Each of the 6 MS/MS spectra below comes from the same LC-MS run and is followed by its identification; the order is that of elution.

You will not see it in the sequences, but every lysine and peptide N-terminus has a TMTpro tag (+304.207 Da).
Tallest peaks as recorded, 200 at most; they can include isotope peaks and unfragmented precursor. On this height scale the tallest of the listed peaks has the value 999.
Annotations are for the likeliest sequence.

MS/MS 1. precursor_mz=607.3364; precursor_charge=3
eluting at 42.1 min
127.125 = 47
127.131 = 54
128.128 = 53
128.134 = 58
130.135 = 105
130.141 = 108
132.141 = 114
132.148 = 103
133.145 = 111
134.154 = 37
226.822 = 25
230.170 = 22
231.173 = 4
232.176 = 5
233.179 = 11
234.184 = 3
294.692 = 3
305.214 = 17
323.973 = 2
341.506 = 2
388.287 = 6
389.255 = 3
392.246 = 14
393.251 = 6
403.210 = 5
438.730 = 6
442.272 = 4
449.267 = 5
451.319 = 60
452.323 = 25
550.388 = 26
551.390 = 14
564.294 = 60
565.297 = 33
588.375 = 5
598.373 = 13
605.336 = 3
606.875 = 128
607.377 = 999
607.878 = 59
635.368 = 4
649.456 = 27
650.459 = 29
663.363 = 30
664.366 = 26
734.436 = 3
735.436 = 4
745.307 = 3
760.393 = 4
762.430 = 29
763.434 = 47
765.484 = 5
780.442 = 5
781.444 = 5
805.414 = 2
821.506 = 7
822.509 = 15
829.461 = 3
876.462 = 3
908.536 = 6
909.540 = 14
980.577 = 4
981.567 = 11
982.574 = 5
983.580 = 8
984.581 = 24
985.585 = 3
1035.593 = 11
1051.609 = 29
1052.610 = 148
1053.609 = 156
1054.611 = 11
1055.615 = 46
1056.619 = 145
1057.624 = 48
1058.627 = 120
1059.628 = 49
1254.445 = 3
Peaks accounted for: [(127.125, "tag reporter"), (127.131, "tag reporter"), (128.128, "tag reporter"), (128.134, "tag reporter"), (130.135, "tag reporter"), (130.141, "tag reporter"), (132.141, "tag reporter"), (132.148, "tag reporter"), (133.145, "tag reporter"), (134.154, "tag reporter"), (294.692, "y2^2+"), (305.214, "intact tag"), (403.210, "b4^2+"), (438.730, "b5^2+"), (442.272, "b1"), (451.319, "y1"), (452.323, "y1 isotope"), (588.375, "y2"), (605.336, "b2"), (805.414, "b4")]
Sequences that fit:
* HYAEALNEHK, 90%
Explained intensity: 27%; Protein match: Trigger factor (tig, Q6MH01)

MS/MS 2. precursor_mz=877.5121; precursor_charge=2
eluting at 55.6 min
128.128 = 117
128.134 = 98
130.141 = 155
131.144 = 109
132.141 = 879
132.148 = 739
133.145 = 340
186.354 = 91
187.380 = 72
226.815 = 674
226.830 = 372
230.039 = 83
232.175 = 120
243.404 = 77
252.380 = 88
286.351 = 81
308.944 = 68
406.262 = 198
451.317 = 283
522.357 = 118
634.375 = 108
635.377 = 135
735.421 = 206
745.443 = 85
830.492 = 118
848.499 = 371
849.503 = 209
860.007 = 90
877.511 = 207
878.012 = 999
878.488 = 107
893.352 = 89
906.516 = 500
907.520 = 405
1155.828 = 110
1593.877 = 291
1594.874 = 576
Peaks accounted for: [(128.128, "tag reporter"), (128.134, "tag reporter"), (130.141, "tag reporter"), (131.144, "tag reporter"), (132.141, "tag reporter"), (132.148, "tag reporter"), (133.145, "tag reporter"), (406.262, "b1"), (451.317, "y1"), (522.357, "y2"), (634.375, "b3"), (735.421, "b4"), (830.492, "b5-H2O"), (848.499, "b5"), (849.503, "b5 isotope"), (877.511, "precursor^2+"), (906.516, "y6"), (907.520, "y6 isotope")]
Sequences that fit:
* TVETLPSAEAK, 99%
Explained intensity: 55%; Protein match: OmpA-like domain-containing protein (Bd2244, Q6MKY2)

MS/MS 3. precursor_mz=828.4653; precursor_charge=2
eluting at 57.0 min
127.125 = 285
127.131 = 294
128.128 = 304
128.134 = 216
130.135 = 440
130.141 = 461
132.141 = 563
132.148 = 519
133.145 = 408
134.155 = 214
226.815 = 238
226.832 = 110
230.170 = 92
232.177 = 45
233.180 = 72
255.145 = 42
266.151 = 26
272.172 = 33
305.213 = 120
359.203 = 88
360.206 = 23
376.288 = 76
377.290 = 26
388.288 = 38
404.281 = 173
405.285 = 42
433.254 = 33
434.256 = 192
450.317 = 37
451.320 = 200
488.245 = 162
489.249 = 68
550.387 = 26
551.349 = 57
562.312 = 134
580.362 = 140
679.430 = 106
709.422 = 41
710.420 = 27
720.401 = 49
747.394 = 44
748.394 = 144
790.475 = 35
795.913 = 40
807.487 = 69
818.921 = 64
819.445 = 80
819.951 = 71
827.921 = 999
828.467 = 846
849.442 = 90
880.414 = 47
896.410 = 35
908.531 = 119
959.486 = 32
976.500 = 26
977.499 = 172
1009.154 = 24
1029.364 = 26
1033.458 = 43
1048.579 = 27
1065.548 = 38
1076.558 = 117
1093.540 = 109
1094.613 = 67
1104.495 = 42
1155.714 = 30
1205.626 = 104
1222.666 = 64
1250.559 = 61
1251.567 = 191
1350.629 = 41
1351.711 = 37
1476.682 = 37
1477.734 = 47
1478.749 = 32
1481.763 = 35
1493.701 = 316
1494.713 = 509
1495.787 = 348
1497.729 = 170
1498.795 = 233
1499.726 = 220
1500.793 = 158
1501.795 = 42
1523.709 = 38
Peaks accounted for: [(127.125, "tag reporter"), (127.131, "tag reporter"), (128.128, "tag reporter"), (128.134, "tag reporter"), (130.135, "tag reporter"), (130.141, "tag reporter"), (132.141, "tag reporter"), (132.148, "tag reporter"), (133.145, "tag reporter"), (134.155, "tag reporter"), (305.213, "intact tag"), (434.256, "b1"), (451.320, "y1"), (562.312, "b2"), (580.362, "y2"), (679.430, "y3"), (720.401, "a3"), (748.394, "b3"), (807.487, "y4"), (828.467, "precursor^2+"), (849.442, "b4"), (908.531, "y5"), (959.486, "b5-H2O"), (977.499, "b5"), (1048.579, "a6"), (1076.558, "b6"), (1094.613, "y6"), (1222.666, "y7")]
Sequences that fit:
* EQWTQVEK, 99%
Explained intensity: 52%; Protein match: ABC transporter, substrate binding protein (appA, Q6ML31)
Probable co-eluting peptide: VFASVNEDESPR/2 at m/z 827.42, with y2 272.172, y3 359.203, y4 488.245, b2 551.349, b4 709.422, y11 1250.559

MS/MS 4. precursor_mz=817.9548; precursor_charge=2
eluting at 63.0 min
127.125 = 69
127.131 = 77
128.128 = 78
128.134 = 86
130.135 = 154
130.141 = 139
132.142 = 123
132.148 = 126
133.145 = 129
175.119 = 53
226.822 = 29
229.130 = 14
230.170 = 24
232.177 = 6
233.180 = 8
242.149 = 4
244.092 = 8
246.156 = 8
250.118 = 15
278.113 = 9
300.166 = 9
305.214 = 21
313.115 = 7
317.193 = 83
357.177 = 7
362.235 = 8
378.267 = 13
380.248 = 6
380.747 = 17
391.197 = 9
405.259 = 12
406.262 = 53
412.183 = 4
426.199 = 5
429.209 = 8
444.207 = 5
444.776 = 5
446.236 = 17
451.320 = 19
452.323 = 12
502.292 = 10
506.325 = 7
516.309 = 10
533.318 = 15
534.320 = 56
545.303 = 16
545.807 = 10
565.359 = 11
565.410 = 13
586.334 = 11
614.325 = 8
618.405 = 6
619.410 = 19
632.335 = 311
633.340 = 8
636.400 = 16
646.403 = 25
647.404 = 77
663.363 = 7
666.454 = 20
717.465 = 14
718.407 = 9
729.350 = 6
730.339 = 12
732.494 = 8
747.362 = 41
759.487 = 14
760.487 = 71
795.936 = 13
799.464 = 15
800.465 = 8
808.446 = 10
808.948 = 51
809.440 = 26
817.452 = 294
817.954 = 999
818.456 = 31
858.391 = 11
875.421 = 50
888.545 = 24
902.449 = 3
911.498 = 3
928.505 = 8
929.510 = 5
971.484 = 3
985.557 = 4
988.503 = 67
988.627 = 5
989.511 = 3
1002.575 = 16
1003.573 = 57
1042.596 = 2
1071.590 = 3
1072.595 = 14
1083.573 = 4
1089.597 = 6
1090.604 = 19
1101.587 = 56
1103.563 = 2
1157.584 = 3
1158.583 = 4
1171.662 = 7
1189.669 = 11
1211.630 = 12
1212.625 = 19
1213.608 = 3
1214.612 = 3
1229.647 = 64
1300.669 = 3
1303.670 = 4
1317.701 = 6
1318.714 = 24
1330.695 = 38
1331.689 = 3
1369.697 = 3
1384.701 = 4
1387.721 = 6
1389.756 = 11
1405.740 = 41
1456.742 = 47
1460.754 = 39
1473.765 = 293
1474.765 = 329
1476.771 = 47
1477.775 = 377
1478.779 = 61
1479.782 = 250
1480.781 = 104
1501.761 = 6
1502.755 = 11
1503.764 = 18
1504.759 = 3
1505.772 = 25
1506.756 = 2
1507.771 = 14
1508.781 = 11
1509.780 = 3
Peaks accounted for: [(127.125, "tag reporter"), (127.131, "tag reporter"), (128.128, "tag reporter"), (128.134, "tag reporter"), (130.135, "tag reporter"), (130.141, "tag reporter"), (132.142, "tag reporter"), (132.148, "tag reporter"), (133.145, "tag reporter"), (175.119, "y1"), (229.130, "y2-NH3"), (242.149, "int QL"), (244.092, "int QD"), (246.156, "y2"), (300.166, "y3-NH3"), (305.214, "intact tag"), (317.193, "y3"), (357.177, "int LQD"), (378.267, "a1"), (406.262, "b1"), (429.209, "y4-NH3"), (444.207, "int LQDS"), (446.236, "y4"), (506.325, "a2"), (516.309, "b2-H2O"), (534.320, "b2"), (545.303, "y5"), (614.325, "y6-H2O"), (619.410, "a3"), (632.335, "y6"), (633.340, "y6 isotope"), (647.404, "b3"), (729.350, "y7-H2O"), (730.339, "y7-NH3"), (732.494, "a4"), (747.362, "y7"), (760.487, "b4"), (808.948, "precursor-H2O^2+"), (817.954, "precursor^2+"), (818.456, "precursor^2+ isotope"), (858.391, "y8-NH3"), (875.421, "y8"), (888.545, "b5"), (971.484, "y9-NH3"), (985.557, "b6-H2O"), (988.503, "y9"), (989.511, "y9 isotope"), (1003.573, "b6"), (1072.595, "b7-H2O"), (1083.573, "y10-H2O"), (1090.604, "b7"), (1101.587, "y10"), (1171.662, "b8-H2O"), (1189.669, "b8"), (1211.630, "y11-H2O"), (1212.625, "y11-NH3"), (1229.647, "y11"), (1318.714, "b9"), (1389.756, "b10")]
Sequences that fit:
* TQLLQDSVEAAR, 99%
Explained intensity: 58%; Protein match: ATP synthase subunit b (atpF, Q6MGM3)

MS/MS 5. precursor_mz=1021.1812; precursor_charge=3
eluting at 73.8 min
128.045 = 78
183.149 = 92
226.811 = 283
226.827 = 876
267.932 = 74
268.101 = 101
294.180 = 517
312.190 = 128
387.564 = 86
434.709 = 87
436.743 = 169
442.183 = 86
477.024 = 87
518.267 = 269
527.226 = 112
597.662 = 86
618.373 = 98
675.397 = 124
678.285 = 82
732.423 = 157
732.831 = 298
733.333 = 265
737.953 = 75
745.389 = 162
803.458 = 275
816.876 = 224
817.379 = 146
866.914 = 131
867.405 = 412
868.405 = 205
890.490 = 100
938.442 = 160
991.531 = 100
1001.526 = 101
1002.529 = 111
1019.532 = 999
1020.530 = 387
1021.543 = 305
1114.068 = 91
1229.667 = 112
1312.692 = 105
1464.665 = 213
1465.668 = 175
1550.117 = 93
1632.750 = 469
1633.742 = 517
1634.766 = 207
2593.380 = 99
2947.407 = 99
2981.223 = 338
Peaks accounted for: [(294.180, "int PLT-H2O"), (312.190, "int PLT"), (518.267, "y5"), (527.226, "int PWNE"), (618.373, "b3"), (675.397, "b4"), (732.423, "b5"), (732.831, "y13^2+"), (733.333, "y13^2+ isotope"), (803.458, "b6"), (816.876, "y15^2+"), (817.379, "y15^2+ isotope"), (867.405, "y8"), (868.405, "y8 isotope"), (890.490, "b7"), (938.442, "y9"), (991.531, "a8"), (1001.526, "b8-H2O"), (1002.529, "b8-H2O isotope"), (1019.532, "b8"), (1020.530, "b8 isotope"), (1229.667, "b10"), (1312.692, "b11-H2O"), (1464.665, "y13"), (1465.668, "y13 isotope"), (1632.750, "y15"), (1633.742, "y15 isotope")]
Sequences that fit:
* AELGGASEPLTVPAPWNEAPHDAQGSR, 90%
Explained intensity: 64%; Protein match: Uncharacterized protein (Bd0895, Q6MPG0)

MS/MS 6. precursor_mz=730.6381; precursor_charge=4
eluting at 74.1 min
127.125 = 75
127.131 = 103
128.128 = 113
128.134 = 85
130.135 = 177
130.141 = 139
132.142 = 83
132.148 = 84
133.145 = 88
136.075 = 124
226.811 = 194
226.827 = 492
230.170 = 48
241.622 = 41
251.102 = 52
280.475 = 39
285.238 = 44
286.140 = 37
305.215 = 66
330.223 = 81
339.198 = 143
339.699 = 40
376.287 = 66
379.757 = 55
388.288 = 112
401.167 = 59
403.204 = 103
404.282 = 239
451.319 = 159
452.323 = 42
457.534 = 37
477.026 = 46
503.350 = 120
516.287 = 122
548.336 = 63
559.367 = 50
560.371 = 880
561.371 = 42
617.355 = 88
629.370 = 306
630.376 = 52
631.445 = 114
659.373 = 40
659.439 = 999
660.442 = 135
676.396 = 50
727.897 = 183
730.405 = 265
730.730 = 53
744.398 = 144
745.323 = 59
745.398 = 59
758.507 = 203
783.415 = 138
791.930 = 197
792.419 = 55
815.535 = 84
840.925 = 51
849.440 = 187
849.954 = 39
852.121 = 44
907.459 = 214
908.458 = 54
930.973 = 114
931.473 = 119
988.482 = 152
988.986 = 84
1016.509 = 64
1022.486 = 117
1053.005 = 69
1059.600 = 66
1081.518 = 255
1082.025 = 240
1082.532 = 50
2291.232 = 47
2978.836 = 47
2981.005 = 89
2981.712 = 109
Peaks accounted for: [(127.125, "tag reporter"), (127.131, "tag reporter"), (128.128, "tag reporter"), (128.134, "tag reporter"), (130.135, "tag reporter"), (130.141, "tag reporter"), (132.142, "tag reporter"), (132.148, "tag reporter"), (133.145, "tag reporter"), (136.075, "immonium Y"), (286.140, "int VGE"), (305.215, "intact tag"), (376.287, "a1"), (401.167, "int VGED"), (403.204, "y3"), (404.282, "b1"), (503.350, "b2"), (516.287, "y4"), (548.336, "int KD"), (560.371, "b3"), (561.371, "b3 isotope"), (629.370, "y5"), (630.376, "y5 isotope"), (631.445, "a4"), (659.439, "b4"), (660.442, "b4 isotope"), (676.396, "int DQK"), (727.897, "y9^2+"), (744.398, "y6"), (745.398, "y6 isotope"), (758.507, "b5"), (783.415, "y10-NH3^2+"), (791.930, "y10^2+"), (815.535, "b6"), (840.925, "y11-NH3^2+"), (849.440, "y11^2+"), (907.459, "y7"), (908.458, "y7 isotope"), (930.973, "y12^2+"), (931.473, "y12^2+ isotope"), (988.482, "y13^2+"), (988.986, "y13^2+ isotope"), (1022.486, "y8"), (1053.005, "y14^2+"), (1059.600, "b8"), (1081.518, "y15^2+"), (1082.025, "y15^2+ isotope"), (1082.532, "y15^2+ 2nd isotope")]
Sequences that fit:
* VVGVVGEDYDQKDYDLLNNR, 99%
Explained intensity: 73%; Protein match: Carbohydrate kinase, PfkB family (pfkB, Q6MPV6)

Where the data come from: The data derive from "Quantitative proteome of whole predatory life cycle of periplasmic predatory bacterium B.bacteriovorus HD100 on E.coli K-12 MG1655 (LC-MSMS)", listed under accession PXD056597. Origin (species): Bdellovibrio bacteriovorus HD100. Conditions of this sample: strain: HD100 and K-12 MG1655; material: cell pellet; genotype: wild type; medium: Ca/HEPES buffer. The peptides result from digestion with trypsin. Source instrument: Orbitrap Fusion Lumos.